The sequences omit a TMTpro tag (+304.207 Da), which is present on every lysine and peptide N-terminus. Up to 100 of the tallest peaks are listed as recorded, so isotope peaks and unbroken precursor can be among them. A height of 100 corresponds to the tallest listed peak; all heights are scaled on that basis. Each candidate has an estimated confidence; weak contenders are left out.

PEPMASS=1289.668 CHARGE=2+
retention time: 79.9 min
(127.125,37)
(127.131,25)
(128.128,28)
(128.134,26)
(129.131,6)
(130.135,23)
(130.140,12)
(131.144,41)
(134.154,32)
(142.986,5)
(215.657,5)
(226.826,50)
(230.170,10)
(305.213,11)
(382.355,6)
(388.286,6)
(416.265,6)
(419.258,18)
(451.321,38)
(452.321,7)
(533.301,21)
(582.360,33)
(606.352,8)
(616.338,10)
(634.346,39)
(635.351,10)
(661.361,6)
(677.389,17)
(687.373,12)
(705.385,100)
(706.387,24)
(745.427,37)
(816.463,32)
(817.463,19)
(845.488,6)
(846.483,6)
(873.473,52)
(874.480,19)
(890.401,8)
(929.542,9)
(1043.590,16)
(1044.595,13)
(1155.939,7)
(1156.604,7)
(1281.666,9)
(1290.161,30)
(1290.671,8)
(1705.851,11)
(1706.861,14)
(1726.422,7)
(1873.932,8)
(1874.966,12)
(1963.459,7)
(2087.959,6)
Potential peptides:
1. NNTAPAPWTYDNIAYMK (near certain, 99%)
Modifications: only the fixed ones; Chemical formula: C105[13C]14H178N24[15N]4O33S; Calculated mass: 2577.3183 Da; Backbone bonds with an ion: 12 of 16; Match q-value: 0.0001; Measured neutral mass: 2577.321 Da; Stretches of unproven order: P5-A6, P7-W8, T9-D11
Peaks accounted for: 127.125 tag reporter, 127.131 tag reporter, 128.128 tag reporter, 128.134 tag reporter, 129.131 tag reporter, 130.135 tag reporter, 130.140 tag reporter, 131.144 tag reporter, 134.154 tag reporter, 305.213 cleaved tag, 419.258 b1+, 451.321 y1+, 452.321 y1+ iso1, 533.301 b2+, 582.360 y2+, 606.352 a3+, 616.338 b3-H2O+, 634.346 b3+, 635.351 b3+ iso1, 677.389 a4+, 687.373 b4-H2O+, 705.385 b4+, 706.387 b4+ iso1, 745.427 y3+, 816.463 y4+, 817.463 y4+ iso1, 873.473 b6+, 874.480 b6+ iso1, 929.542 y5+, 1043.590 y6+, 1044.595 y6+ iso1, 1156.604 b8+, 1705.851 y11+, 1706.861 y11+ iso1, 1873.932 y13+

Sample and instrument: Digest: trypsin. The measurements were made on Orbitrap Fusion Lumos.